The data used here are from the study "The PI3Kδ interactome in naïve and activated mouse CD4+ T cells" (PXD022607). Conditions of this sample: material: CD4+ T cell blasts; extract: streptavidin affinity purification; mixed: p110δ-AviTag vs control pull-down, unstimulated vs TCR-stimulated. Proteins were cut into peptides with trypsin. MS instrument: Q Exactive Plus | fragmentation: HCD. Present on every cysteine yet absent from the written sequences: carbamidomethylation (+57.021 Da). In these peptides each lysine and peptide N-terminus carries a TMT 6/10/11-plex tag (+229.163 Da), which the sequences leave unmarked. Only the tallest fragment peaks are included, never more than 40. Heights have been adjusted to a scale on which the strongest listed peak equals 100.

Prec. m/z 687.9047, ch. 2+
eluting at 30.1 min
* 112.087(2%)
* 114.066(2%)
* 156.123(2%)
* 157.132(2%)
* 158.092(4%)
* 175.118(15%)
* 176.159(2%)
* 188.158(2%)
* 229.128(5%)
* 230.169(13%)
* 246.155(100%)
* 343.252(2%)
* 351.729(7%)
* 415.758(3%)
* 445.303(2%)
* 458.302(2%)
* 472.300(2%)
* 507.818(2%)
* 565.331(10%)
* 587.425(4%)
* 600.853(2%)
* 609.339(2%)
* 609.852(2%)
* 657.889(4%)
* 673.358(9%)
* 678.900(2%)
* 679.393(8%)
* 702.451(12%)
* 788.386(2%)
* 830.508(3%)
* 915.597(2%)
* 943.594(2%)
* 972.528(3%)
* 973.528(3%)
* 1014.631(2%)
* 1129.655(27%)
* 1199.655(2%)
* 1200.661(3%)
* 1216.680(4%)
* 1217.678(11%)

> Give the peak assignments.
ion	m/z
y1	175.118
y2	246.155
y6	673.358
y7	788.386
b1	587.425
b2	702.451
b3	830.508
b4	943.594
b4^2	472.300
b5	1014.631
b5^2	507.818
b6	1129.655
b6^2	565.331
b7^2	600.853
y1-NH3	158.092
y2-NH3	229.128
a4	915.597
precursor-H2O^2	678.900
precursor-NH3^2	679.393
immonium R-NH3	112.087
whole tag	230.169

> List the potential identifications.
#1 KDQLADAR, 99%

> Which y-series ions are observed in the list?
y1, y2, y6 and y7.

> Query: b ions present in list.
b1, b2, b3, b4, b5, b6 and b7.

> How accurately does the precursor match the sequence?
Theoretical m/z 687.9089; mass error -6.1 ppm.